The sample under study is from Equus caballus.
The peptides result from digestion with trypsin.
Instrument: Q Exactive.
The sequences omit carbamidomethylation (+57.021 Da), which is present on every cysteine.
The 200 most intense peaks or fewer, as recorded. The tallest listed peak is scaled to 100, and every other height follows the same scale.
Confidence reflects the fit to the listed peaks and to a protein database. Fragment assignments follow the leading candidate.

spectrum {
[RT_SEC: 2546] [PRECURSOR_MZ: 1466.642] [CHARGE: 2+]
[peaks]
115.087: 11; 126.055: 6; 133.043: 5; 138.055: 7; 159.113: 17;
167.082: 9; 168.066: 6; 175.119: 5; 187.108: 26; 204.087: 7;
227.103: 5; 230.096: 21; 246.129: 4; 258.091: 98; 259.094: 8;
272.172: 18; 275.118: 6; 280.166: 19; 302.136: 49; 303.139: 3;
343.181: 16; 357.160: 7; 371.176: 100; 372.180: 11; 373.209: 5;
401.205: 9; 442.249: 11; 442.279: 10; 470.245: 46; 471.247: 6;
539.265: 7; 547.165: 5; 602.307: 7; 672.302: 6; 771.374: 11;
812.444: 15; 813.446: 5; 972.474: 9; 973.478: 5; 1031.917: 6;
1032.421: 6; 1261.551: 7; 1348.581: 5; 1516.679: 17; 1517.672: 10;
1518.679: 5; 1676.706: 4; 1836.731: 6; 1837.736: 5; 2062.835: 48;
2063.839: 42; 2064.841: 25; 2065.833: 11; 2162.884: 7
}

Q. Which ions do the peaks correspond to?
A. {"175.119": "y1 +R", "272.172": "y2 +P", "442.279": "y4 +GL", "602.307": "y5 +C", "812.444": "y7 +PL", "972.474": "y8 +C", "1261.551": "y10 +CE", "1348.581": "y11 +S", "1516.679": "y13 +PA", "1676.706": "y14 +C", "1836.731": "y15 +C", "2062.835": "y17 +PE", "1031.917": "y17^2+", "187.108": "b2 +SV", "302.136": "b3 +D", "401.205": "b4 +V", "771.374": "b7 +PCI", "159.113": "a2", "373.209": "a4", "357.160": "internal VPC", "371.176": "internal PCI", "470.245": "internal VPCI", "547.165": "internal PECC", "133.043": "imm(C(cam))", "303.139": "b3 isotope", "372.180": "internal PCI isotope", "471.247": "internal VPCI isotope", "813.446": "y7 isotope", "973.478": "y8 isotope", "1032.421": "y17^2+ isotope", "1517.672": "y13 isotope", "1518.679": "y13 2nd isotope", "1837.736": "y15 isotope", "2063.839": "y17 isotope", "2064.841": "y17 2nd isotope", "2065.833": "y17 3rd isotope"}

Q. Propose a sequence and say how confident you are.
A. SVDVPCIVPECCPASCECPLCGLPR
Reliability: almost certain

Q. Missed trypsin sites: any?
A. None present.

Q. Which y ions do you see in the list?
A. y1, y2, y4, y5, y7, y8, y10, y11, y13, y14, y15 and y17.

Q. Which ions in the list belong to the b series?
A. b2, b3, b4 and b7.

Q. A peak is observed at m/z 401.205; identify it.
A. The peak at m/z 401.205 is the ion b4, which here means the first 4 residues (SVDV), charge 1+.